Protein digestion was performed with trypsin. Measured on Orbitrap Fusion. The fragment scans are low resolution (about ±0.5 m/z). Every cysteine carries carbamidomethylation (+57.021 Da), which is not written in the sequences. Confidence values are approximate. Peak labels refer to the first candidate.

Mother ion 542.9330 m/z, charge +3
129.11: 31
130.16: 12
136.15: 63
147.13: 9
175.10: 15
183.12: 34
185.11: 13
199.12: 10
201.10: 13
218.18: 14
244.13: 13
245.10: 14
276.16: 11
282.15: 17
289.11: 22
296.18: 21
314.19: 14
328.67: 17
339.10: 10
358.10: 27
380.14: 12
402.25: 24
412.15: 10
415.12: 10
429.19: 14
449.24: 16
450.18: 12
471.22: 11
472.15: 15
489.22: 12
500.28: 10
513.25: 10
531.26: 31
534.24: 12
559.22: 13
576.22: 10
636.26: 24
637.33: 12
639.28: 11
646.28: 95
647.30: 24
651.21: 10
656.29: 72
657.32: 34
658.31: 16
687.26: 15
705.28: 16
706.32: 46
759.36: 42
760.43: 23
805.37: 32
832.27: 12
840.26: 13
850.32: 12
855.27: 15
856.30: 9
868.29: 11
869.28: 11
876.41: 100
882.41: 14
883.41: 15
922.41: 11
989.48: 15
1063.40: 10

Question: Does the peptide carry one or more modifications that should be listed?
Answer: Negative.

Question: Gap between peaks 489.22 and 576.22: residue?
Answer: Gap of 87.00 observed, consistent with residue mass 87.03 for serine (S).

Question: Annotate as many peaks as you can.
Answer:
147.13: y1 +K
218.18: y2 +A
289.11: y3 +A
402.25: y4 +L
531.26: y5 +E
646.28: y6 +D
759.36: y7 +L
380.14: y7++
922.41: y8 +Y
706.32: y13++
489.22: b5
245.10: b5++
576.22: b6 +S
868.29: b8 +EY
129.11: y1-H2O
201.10: y2-NH3
513.25: y5-H2O
472.15: b5-NH3
559.22: b6-NH3
687.26: b7-H2O
850.32: b8-H2O
705.28: b7 or b13++
136.15: imm Y
647.30: y6 13C
760.43: y7 13C

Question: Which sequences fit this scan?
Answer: SKDGTSEYLDELAAK - high

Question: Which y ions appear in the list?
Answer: y1, y2, y3, y4, y5, y6, y7, y8 and y13.

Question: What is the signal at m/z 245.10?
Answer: The peak at m/z 245.10 is assigned to b5++, which represents the first 5 residues (SKDGT), charge 2+.

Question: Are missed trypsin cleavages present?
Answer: 1 in total, after K2.